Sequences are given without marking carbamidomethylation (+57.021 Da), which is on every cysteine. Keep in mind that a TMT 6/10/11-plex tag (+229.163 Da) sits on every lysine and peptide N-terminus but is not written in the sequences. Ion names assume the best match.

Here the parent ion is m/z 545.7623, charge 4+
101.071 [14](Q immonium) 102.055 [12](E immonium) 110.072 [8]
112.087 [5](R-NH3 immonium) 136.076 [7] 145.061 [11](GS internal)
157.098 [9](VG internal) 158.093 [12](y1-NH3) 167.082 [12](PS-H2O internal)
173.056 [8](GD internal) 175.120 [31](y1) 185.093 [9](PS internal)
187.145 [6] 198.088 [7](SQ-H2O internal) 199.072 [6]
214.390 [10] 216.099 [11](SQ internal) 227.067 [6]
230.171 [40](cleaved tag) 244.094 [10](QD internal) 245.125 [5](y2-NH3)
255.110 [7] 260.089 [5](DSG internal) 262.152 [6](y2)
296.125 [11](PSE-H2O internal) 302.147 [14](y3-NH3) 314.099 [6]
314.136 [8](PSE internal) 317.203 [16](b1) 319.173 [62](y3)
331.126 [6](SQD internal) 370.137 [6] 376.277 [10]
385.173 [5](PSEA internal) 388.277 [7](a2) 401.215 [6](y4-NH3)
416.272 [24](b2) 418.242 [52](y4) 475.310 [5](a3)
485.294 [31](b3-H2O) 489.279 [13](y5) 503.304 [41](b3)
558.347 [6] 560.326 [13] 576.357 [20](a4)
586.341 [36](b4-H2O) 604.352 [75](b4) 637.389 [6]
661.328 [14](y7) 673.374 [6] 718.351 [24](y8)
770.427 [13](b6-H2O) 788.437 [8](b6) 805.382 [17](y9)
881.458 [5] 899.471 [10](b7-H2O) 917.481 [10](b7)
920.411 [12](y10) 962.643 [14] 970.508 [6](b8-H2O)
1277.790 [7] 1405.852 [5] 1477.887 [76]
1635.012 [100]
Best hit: SVSTPSEAGSQDSGDGAVGSR
Assignment confidence: 99%
Next best: none
Molecular formula: C83[13C]4H143N26[15N]O38; Precursor mass error: +0.4 ppm; Share of listed intensity explained: 71%; Backbone bonds with an ion: 15 of 20; Protein: Cytoplasmic dynein 1 intermediate chain 2 (DYNC1I2, Q13409); Protein positions: 92-112; Organism: Homo sapiens; Observed mass: 2179.020 Da

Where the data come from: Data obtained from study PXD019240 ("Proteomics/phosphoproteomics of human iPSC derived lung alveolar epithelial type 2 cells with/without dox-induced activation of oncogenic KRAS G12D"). Taxonomy: Homo sapiens. Sample details: strain: iPSC line with NKX2-1 GFP and SFTPC tdTomato reporters; material: iPSC-derived alveolar epithelial type 2 cells; genotype: doxycycline-inducible KRAS G12D in AAVS1; extract: whole proteome; tmt mix: doxycycline vs vehicle. Proteins were digested with trypsin. MS instrument: Q Exactive HF-X. Fragments with a clear isotope pattern were recalculated as singly charged ions.